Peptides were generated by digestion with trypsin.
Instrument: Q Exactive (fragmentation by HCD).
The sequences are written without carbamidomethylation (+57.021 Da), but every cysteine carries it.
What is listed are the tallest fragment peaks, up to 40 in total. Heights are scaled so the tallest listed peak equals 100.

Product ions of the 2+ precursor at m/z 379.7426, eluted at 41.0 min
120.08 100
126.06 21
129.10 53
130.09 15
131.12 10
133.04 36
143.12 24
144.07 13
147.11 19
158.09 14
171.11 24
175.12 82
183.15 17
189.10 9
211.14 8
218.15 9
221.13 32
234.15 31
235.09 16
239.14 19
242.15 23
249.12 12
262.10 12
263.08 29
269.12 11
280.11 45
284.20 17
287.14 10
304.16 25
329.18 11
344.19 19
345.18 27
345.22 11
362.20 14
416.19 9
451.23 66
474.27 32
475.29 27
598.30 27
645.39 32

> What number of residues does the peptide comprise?
Its length is 7 residues.

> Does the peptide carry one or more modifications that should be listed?
No, none.

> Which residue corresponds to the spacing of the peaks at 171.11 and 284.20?
The spacing of 113.09 matches leucine or isoleucine (L/I), whose residue mass is 113.08.

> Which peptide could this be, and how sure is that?
IGILQSK
Estimated probability: 99%
Competing matches: n/a

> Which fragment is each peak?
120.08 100 unassigned
126.06 21 unassigned
129.10 53 y1-H2O
130.09 15 y1-NH3
131.12 10 unassigned
133.04 36 unassigned
143.12 24 a2
144.07 13 unassigned
147.11 19 y1
158.09 14 unassigned
171.11 24 b2
175.12 82 unassigned
183.15 17 unassigned
189.10 9 unassigned
211.14 8 unassigned
218.15 9 unassigned
221.13 32 unassigned
234.15 31 y2
235.09 16 unassigned
239.14 19 unassigned
242.15 23 unassigned
249.12 12 unassigned
262.10 12 unassigned
263.08 29 unassigned
269.12 11 unassigned
280.11 45 unassigned
284.20 17 b3
287.14 10 unassigned
304.16 25 unassigned
329.18 11 int(LQS)
344.19 19 y3-H2O
345.18 27 y3-NH3
345.22 11 unassigned
362.20 14 y3
416.19 9 unassigned
451.23 66 unassigned
474.27 32 unassigned
475.29 27 y4
598.30 27 unassigned
645.39 32 y6

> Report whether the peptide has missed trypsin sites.
None present.

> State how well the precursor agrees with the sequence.
The mass error is +1.1 ppm, as the calculated m/z is 379.7422.